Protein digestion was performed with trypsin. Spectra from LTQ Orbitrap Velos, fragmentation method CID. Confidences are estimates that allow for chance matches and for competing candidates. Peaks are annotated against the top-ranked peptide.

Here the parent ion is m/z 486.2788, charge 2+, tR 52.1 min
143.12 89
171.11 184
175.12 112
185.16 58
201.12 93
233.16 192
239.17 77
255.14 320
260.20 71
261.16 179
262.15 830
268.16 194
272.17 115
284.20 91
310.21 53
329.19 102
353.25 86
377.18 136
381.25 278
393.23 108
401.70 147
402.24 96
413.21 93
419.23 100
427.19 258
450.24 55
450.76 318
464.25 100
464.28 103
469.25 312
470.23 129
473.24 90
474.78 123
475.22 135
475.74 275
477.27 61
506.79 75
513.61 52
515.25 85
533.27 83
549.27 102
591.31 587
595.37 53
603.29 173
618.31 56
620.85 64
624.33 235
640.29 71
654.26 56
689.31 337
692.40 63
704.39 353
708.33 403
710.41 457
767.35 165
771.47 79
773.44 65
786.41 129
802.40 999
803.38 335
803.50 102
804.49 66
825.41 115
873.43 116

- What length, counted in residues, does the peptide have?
  A total of 9 residues.

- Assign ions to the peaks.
  175.12 y1
262.15 y2
377.18 y3
591.31 y5
704.39 y6
402.24 y7++
450.76 y8++
268.16 b3
381.25 b4
595.37 b6
710.41 b7
393.23 y7-H2O++
353.25 a4
477.27 precursor-H2O++
310.21 int PVL

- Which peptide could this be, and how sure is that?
  APVLTLDSR (99%)

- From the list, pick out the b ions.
  b3, b4, b6 and b7.